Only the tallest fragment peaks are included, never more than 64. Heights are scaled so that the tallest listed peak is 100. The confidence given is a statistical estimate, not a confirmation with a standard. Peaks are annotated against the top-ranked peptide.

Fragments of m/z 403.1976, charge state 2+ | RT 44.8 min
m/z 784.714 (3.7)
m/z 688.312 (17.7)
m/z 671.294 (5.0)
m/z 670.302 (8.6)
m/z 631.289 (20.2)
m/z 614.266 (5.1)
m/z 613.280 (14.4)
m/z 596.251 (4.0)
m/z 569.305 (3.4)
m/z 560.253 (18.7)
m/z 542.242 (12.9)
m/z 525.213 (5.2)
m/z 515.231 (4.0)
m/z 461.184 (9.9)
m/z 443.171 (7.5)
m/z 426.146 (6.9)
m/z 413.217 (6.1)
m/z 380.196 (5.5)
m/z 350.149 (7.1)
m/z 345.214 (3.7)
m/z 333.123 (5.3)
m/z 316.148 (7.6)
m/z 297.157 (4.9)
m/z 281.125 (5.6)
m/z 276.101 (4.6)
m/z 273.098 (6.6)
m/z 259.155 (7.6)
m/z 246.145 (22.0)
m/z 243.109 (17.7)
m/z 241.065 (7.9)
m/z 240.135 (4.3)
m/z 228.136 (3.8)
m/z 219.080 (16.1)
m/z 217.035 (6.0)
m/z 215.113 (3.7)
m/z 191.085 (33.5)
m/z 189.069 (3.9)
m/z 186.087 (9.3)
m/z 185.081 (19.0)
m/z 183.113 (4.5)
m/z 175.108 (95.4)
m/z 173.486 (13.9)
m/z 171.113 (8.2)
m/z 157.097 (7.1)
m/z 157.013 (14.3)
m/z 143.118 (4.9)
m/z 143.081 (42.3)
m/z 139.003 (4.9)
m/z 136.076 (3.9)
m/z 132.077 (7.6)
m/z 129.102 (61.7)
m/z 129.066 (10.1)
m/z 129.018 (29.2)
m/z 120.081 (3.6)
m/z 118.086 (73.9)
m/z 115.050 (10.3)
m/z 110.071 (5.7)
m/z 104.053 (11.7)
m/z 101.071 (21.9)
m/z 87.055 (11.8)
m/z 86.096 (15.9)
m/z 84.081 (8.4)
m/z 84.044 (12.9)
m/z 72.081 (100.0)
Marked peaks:
118.086 → y1
175.108 → y2
246.145 → y3
345.214 → y4
219.080 → b2
276.101 → b3
333.123 → b4
461.184 → b5
560.253 → b6
631.289 → b7
688.312 → b8
157.097 → y2-H2O
228.136 → y3-H2O
443.171 → b5-H2O
542.242 → b6-H2O
613.280 → b7-H2O
614.266 → b7-NH3
670.302 → b8-H2O
191.085 → a2
87.055 → GG-CO internal
115.050 → GG internal
129.066 → AG internal
143.118 → VA-CO internal
171.113 → VA internal
186.087 → GQ internal
189.069 → MG internal
243.109 → GGQ internal
72.081 → immonium V
84.044 → immonium Q-NH3
101.071 → immonium Q
104.053 → immonium M
Putative peptide: SMGGQVAGV
Chance of being right: 99%
Close rivals: none found
Modifications: none
Theoretical neutral mass: 804.3800 Da
Precursor error: +0.8 ppm
Share of listed intensity explained: 64%
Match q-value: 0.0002
Protein: Monoacylglycerol lipase ABHD6 (ABHD6, Q9BV23)
Residues: 148-156
Protein's organism: Homo sapiens
Observed mass: 804.381 Da

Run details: Source organism: Homo sapiens. Sample conditions: run type: fraction series; strain: SK-N-MC expressing HLA-A*02:01; material: cells; health: Ewing sarcoma; treatment: interferon gamma; dose: 100 IU/mL; time: 24 h; extract: HLA class I peptides (bb7.2 immunoprecipitation); fraction: 2. Enzyme: none (no digestion step). Instrument: Orbitrap Fusion, HCD.